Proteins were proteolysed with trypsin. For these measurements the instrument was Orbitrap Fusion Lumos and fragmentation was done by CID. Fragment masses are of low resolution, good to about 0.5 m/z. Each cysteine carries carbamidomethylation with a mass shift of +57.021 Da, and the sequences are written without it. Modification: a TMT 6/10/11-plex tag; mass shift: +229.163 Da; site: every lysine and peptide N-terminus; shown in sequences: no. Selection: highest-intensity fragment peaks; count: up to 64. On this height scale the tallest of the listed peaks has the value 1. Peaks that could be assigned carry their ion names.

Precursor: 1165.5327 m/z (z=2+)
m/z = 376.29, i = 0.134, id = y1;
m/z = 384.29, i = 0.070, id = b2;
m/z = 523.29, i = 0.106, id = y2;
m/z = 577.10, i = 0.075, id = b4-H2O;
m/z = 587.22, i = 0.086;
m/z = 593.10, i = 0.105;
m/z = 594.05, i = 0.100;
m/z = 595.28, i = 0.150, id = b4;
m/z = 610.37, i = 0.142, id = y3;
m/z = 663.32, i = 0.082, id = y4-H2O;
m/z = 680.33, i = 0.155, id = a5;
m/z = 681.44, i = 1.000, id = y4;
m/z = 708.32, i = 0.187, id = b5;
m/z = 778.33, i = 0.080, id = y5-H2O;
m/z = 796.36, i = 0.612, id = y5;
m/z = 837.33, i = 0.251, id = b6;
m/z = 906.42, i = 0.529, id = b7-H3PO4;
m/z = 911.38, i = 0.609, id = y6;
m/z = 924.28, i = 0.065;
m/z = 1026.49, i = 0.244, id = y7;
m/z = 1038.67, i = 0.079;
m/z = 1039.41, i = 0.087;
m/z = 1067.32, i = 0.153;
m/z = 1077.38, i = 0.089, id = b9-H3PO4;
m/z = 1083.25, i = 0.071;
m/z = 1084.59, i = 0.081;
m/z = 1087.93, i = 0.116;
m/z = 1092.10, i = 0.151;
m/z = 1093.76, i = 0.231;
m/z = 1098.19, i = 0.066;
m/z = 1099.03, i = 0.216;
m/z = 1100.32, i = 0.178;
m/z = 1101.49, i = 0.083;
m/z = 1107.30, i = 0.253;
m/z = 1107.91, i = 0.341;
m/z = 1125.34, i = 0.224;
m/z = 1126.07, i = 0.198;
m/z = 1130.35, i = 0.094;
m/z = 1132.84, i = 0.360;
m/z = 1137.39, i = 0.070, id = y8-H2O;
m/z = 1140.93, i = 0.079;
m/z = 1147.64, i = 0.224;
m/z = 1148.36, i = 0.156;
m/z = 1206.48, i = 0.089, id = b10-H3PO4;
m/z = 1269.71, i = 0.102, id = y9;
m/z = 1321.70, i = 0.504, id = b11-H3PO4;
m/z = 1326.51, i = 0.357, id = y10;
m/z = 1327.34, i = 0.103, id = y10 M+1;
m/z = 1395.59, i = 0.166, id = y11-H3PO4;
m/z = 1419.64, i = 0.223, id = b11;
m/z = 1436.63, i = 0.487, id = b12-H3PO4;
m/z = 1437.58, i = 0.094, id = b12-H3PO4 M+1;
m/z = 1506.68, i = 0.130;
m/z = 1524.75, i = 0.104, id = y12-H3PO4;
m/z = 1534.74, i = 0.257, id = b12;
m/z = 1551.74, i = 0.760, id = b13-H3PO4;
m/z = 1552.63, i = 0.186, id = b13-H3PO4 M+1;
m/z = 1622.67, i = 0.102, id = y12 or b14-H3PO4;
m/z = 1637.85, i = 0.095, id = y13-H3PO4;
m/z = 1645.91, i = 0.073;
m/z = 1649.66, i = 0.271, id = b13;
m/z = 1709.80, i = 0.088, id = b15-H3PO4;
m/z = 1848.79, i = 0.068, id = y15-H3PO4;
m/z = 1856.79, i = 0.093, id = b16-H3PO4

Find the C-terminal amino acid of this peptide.
That is lysine (K).

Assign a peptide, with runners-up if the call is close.
1. PGPNIES(+79.97)GNEDDDASFK 99%

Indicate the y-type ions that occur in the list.
y1, y2, y3, y4, y5, y6, y7, y9 and y10.

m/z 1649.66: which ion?
The m/z 1649.66 peak is b13, meaning the first 13 residues (PGPNIESGNEDDD), charge 1+.